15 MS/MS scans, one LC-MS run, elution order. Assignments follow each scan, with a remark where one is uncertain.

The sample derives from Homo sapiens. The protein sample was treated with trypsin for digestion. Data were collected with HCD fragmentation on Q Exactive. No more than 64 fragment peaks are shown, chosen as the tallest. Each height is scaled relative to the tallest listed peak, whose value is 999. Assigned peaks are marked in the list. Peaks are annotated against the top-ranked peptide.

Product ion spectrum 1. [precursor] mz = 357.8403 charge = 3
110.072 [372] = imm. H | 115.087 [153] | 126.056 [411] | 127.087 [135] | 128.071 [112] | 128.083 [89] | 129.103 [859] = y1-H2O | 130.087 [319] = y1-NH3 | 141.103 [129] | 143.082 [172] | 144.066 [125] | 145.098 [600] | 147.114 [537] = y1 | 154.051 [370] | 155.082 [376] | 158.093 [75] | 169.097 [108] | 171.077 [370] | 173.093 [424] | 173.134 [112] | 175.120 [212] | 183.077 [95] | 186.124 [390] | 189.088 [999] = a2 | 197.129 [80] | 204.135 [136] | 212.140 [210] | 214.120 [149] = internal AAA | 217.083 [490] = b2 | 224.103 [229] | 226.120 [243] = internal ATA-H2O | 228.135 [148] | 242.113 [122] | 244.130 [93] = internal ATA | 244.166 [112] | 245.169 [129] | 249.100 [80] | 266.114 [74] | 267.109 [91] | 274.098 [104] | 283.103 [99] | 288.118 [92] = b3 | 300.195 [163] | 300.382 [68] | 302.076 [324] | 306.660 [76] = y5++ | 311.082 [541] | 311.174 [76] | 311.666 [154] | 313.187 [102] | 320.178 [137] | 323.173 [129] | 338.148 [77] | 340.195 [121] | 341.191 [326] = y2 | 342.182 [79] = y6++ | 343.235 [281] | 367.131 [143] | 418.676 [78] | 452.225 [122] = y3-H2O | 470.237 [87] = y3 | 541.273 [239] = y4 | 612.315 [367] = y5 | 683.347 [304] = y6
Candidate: SEATAAAEH(cam)K, probability 70%

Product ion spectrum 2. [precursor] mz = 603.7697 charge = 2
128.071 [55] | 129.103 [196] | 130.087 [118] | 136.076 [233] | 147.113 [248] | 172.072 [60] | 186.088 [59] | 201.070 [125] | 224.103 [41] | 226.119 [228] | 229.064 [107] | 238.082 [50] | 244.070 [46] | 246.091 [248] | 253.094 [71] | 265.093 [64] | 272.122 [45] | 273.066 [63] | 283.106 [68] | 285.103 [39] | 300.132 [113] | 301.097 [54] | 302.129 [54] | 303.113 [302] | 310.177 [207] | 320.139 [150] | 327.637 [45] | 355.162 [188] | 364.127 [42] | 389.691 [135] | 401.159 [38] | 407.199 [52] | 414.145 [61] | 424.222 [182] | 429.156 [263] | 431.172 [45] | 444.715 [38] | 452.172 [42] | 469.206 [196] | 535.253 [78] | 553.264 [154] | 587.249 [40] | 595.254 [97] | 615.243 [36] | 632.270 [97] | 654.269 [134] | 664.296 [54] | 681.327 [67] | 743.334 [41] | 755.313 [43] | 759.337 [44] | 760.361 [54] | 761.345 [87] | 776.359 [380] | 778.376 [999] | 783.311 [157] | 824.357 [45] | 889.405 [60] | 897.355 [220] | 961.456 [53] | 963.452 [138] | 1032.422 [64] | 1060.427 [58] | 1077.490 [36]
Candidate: no confident match

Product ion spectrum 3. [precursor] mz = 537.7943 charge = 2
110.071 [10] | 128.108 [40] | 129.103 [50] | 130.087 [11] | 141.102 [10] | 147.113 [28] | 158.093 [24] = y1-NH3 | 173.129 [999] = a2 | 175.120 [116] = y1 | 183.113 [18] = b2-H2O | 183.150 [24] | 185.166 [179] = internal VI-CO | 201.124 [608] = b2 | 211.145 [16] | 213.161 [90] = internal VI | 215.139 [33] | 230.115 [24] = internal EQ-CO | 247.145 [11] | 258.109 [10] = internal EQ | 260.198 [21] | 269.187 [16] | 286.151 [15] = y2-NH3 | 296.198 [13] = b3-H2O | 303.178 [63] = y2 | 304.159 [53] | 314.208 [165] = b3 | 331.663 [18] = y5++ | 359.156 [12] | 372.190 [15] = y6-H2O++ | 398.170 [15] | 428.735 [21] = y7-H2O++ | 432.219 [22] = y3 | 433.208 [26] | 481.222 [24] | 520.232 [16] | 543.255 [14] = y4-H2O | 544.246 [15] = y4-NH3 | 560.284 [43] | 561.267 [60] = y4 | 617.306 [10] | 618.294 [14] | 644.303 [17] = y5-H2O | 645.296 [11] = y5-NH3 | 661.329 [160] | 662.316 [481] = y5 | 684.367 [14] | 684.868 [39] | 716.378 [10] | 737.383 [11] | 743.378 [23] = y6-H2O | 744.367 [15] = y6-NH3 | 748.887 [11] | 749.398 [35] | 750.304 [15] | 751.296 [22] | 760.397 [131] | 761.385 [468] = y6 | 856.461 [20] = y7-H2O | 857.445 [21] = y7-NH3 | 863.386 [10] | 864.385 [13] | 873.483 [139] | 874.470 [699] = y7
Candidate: TVIVTQ(deam)EQR, probability 60%; or TVIVTQEQ(deam)R, probability 35%
Localization is not certain.

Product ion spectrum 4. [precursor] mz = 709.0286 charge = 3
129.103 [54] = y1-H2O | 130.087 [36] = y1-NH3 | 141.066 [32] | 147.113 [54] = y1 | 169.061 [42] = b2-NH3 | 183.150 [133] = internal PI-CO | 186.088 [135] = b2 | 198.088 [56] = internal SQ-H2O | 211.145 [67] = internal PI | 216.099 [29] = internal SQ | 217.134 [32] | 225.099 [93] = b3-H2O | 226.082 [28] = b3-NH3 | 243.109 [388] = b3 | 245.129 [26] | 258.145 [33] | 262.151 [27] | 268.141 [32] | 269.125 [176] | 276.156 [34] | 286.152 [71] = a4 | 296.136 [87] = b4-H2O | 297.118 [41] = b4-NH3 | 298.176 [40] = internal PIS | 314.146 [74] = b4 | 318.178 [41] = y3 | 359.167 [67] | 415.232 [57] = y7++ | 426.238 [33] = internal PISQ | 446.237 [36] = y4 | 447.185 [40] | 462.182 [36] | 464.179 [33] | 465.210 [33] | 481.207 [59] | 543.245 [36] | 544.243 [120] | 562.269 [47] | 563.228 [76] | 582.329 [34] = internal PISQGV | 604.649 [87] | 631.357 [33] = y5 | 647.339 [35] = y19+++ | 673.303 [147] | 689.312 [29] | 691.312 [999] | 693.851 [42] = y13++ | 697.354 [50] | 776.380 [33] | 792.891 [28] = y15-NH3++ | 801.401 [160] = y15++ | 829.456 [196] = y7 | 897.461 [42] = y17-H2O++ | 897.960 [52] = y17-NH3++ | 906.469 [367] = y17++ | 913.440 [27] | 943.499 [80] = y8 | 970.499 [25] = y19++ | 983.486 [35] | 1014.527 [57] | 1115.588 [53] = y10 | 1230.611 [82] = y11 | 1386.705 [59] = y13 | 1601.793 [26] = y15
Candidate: ANGAPISQGVDTANPTK(cam)QGNK, probability 90%
Molecular formula: C87H145N29O33
Theoretical neutral mass: 2124.0560 Da

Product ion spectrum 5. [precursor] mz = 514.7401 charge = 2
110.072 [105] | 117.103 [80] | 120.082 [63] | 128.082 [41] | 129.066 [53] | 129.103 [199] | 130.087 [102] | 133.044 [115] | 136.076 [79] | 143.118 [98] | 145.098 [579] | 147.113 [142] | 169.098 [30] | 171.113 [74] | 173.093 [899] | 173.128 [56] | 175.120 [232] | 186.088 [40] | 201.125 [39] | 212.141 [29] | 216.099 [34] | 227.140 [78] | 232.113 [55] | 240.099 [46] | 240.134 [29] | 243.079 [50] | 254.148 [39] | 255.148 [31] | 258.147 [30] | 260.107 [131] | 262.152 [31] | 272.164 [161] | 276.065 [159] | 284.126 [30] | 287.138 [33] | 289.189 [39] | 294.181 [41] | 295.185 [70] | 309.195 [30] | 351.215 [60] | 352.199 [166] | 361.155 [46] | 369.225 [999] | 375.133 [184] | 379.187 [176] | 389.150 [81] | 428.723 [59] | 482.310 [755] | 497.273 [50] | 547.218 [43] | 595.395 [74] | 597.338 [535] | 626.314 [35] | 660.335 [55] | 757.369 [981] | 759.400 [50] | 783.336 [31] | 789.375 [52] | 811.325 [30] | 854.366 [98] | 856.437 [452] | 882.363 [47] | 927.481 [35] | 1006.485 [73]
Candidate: no reliable match

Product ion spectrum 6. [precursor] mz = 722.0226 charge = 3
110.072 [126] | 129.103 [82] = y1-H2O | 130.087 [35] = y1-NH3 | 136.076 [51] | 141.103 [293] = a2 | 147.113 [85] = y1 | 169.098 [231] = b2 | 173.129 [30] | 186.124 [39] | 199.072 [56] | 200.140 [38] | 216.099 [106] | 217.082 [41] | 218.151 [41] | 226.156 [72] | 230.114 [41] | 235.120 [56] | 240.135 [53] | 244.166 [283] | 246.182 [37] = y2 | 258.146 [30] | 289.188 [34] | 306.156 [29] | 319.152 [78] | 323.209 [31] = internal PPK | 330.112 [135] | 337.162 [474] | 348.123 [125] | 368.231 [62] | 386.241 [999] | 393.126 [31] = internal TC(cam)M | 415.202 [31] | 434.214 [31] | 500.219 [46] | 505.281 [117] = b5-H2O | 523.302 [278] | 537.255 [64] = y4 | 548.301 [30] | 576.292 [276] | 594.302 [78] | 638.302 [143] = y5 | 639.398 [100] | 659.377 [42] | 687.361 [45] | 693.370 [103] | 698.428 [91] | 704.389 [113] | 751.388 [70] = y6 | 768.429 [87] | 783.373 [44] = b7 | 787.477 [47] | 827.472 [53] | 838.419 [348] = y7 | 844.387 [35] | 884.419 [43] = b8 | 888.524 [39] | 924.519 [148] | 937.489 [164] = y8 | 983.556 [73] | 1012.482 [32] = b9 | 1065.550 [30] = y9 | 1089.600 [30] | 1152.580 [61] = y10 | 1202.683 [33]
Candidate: APPKEEMTQSQVSITC(cam)MVK, probability 99%
Molecular formula: C90H154N24O31S3
Theoretical neutral mass: 2163.0374 Da

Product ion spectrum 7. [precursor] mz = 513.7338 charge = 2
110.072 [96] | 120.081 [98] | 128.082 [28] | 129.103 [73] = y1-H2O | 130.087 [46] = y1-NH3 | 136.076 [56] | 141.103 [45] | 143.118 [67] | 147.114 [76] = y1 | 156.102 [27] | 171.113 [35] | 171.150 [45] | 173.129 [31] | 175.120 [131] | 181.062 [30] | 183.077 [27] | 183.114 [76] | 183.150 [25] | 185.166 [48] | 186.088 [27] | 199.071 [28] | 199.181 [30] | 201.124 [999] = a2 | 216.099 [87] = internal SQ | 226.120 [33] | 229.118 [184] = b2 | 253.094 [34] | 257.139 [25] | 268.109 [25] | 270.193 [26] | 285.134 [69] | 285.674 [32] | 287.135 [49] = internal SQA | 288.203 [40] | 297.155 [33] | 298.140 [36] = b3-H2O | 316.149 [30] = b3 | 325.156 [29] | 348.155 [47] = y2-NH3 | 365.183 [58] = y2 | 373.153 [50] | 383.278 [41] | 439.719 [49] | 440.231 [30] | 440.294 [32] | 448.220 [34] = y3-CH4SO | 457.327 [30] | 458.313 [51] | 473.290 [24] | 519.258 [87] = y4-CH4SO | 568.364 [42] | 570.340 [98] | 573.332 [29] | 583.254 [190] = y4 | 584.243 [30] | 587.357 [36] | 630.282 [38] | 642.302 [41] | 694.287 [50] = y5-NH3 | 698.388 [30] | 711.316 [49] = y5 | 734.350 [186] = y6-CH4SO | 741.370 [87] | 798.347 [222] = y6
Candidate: DLSQAM(ox)W(diox)K, probability 90%
Molecular formula: C43H67N11O16S
Theoretical neutral mass: 1025.4488 Da

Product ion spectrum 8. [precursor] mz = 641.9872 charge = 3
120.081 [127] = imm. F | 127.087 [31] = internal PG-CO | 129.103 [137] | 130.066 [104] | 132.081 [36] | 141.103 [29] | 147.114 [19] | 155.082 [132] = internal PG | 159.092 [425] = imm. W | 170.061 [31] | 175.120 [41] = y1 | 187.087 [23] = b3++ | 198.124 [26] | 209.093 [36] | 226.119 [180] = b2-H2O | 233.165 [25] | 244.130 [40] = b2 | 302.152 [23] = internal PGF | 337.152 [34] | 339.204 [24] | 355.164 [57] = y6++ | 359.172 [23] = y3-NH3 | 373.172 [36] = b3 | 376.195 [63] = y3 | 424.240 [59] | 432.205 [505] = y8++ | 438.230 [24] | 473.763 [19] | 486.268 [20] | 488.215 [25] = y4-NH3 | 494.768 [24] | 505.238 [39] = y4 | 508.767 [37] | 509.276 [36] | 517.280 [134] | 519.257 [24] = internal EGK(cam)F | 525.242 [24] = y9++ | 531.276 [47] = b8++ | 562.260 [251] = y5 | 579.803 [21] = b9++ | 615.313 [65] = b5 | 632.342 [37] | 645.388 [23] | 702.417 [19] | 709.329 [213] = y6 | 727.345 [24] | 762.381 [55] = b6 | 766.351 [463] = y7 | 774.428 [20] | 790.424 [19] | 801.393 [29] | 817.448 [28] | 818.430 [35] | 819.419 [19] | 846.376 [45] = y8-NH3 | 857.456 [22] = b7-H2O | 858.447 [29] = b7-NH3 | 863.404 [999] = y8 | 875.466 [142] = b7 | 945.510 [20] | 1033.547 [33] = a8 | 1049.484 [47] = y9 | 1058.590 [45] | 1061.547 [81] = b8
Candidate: DKEGK(cam)FLWPGFGENSR, probability 70%

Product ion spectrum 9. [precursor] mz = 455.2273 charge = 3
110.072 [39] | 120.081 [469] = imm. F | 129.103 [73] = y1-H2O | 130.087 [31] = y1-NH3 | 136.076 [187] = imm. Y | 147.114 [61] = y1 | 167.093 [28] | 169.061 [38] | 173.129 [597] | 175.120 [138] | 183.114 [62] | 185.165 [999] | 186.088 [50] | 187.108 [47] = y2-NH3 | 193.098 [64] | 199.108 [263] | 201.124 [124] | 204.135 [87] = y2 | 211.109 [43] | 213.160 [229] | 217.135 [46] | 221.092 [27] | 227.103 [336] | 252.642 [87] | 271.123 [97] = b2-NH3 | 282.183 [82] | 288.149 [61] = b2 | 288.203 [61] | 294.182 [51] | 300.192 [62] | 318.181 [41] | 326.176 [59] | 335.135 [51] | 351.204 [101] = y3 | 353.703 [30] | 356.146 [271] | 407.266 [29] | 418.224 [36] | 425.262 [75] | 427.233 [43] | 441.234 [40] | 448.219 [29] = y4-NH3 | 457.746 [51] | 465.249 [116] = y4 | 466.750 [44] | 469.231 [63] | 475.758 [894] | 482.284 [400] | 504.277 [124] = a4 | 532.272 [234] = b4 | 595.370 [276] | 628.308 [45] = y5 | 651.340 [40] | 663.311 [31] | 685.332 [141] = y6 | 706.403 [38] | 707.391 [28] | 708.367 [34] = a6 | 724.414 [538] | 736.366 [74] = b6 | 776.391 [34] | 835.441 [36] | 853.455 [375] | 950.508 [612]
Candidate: MRPFFGYNFGK, probability 99%
Molecular formula: C66H90N16O14S
Theoretical neutral mass: 1362.6543 Da

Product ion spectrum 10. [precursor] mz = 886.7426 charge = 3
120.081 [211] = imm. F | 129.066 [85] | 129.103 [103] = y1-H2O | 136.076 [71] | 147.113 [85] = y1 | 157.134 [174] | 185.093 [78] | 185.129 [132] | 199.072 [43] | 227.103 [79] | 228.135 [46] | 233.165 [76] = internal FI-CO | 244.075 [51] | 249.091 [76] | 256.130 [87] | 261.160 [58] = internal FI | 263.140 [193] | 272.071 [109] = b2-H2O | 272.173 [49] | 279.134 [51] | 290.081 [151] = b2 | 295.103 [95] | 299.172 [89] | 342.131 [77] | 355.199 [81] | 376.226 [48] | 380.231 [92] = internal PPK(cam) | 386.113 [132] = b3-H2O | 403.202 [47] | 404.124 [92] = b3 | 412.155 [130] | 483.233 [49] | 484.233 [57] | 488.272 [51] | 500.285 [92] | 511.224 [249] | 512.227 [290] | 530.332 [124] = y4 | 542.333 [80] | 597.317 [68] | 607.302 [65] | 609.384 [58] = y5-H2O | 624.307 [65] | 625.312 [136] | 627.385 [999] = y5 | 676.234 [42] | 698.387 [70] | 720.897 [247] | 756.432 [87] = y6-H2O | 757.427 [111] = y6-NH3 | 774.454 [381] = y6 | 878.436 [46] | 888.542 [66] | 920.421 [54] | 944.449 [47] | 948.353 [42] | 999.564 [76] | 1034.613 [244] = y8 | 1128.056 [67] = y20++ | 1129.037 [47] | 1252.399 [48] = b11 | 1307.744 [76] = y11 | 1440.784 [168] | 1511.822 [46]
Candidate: EC(cam)NPC(cam)GC(cam)TGSEVSSVFIFPPK(cam)TK, probability 40%

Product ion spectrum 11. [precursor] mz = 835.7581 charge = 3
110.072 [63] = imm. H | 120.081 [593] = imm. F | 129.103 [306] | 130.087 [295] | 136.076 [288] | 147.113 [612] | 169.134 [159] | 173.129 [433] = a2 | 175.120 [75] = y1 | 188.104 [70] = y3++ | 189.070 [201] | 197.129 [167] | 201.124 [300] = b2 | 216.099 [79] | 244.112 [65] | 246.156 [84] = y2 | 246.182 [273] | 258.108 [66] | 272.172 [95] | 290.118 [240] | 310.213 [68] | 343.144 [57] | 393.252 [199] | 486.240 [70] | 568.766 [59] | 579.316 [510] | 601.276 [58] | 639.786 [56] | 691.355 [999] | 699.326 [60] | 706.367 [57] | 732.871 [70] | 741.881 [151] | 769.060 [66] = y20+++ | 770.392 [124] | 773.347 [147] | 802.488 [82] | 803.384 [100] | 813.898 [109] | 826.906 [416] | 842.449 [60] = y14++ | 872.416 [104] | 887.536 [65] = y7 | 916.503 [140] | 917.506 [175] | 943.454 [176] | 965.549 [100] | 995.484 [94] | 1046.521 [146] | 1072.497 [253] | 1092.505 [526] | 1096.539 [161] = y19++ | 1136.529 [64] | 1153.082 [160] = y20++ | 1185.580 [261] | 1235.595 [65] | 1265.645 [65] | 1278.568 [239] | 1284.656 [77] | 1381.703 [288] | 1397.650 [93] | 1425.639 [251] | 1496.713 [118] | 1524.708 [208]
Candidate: TVIGC(cam)SGFHGDC(cam)LTLTK(cam)IIEAR, probability 30%; or TVIGC(cam)SGFHGDC(cam)LTLTKIIE(cam)AR, probability 5%
Localization is not certain.

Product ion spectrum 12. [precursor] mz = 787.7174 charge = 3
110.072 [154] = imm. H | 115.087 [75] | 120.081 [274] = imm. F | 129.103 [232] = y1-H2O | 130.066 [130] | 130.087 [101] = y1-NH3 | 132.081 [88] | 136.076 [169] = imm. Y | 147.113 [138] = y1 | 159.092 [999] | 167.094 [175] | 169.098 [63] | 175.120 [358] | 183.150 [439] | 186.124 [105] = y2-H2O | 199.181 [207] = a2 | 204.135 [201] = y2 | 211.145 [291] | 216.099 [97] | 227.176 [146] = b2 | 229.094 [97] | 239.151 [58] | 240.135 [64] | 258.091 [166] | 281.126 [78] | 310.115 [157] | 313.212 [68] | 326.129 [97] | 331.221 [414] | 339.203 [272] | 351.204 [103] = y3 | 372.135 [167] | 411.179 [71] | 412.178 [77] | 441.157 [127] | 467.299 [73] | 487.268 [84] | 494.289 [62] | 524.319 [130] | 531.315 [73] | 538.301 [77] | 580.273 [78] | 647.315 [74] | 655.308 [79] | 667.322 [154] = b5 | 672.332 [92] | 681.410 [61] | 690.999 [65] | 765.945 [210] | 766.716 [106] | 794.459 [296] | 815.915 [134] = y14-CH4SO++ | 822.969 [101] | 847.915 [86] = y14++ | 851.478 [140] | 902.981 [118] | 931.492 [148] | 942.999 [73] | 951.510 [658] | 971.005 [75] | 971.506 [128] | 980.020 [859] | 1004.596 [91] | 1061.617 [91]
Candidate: IIMH(cam)DPFAM(ox)RPFFGYNFGK, probability 25%; or IIM(cam)HDPFAM(ox)RPFFGYNFGK, probability 10%
Localization is not certain.

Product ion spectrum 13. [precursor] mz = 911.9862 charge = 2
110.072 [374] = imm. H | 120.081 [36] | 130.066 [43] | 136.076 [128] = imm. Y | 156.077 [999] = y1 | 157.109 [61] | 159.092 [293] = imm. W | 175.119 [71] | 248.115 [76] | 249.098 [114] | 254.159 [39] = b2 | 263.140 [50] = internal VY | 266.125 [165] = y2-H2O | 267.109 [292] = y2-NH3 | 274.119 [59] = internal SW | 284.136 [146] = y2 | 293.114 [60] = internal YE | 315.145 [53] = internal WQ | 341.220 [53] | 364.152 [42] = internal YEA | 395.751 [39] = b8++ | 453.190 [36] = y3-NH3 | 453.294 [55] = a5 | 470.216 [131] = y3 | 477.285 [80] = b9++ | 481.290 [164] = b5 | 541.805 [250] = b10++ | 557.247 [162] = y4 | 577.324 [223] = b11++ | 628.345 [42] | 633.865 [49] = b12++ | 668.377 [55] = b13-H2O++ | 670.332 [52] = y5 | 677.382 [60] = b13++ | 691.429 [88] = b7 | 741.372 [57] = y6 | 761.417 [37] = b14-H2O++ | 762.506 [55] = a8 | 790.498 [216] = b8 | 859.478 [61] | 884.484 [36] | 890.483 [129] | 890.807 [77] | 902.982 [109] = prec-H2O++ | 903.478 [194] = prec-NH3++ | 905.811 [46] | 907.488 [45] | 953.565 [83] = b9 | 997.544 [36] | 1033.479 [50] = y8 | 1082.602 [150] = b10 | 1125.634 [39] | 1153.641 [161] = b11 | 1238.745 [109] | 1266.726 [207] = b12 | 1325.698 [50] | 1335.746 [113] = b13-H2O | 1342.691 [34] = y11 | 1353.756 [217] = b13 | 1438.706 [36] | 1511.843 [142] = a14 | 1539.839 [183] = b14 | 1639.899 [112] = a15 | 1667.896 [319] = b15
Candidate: RPAGVPLVYEALSWQH, probability 99%
Molecular formula: C85H127N23O22
Theoretical neutral mass: 1821.9526 Da

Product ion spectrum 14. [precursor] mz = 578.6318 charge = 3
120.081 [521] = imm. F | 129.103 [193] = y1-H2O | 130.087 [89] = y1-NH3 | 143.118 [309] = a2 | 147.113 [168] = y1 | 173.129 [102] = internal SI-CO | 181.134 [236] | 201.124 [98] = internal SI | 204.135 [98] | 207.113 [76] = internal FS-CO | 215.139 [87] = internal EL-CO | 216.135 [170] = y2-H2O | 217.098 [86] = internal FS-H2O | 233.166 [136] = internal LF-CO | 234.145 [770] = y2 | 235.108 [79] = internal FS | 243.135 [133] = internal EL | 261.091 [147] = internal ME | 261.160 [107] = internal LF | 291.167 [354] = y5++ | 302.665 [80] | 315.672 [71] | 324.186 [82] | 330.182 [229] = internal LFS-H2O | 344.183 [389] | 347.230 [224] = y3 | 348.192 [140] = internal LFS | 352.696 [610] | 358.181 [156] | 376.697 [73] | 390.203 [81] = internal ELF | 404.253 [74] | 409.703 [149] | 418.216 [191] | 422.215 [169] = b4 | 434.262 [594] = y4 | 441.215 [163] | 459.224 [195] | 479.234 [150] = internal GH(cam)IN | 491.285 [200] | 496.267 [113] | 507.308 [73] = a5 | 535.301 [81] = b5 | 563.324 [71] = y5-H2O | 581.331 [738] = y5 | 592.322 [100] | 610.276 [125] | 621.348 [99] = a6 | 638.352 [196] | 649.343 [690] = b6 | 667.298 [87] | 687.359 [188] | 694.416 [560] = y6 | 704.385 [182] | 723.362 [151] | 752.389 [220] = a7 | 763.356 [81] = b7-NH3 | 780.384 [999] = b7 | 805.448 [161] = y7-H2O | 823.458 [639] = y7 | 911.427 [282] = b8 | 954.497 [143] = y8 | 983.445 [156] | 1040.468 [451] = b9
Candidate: GLGH(cam)INMMELFSISK, probability 55%; or (cam)-GLGHINMMELFSISK, probability 20%
Localization is not certain.

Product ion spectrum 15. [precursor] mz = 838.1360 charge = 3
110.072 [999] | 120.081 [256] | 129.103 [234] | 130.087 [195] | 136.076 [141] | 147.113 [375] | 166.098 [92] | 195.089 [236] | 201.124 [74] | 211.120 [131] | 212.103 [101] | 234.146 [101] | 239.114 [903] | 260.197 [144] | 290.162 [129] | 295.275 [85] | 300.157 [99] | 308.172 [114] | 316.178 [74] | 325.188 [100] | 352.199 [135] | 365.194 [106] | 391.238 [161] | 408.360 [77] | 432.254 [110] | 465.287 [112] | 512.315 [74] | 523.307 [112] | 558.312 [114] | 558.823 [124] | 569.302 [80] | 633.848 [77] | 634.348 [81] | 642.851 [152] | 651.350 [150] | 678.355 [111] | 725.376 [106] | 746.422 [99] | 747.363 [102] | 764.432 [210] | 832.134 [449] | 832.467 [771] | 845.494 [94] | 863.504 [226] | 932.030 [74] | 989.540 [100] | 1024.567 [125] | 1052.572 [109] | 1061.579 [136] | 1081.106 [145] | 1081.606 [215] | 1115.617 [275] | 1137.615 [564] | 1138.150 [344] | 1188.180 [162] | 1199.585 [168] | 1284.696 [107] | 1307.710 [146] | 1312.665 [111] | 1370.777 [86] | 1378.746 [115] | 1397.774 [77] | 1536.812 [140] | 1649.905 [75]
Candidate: no peptide assigned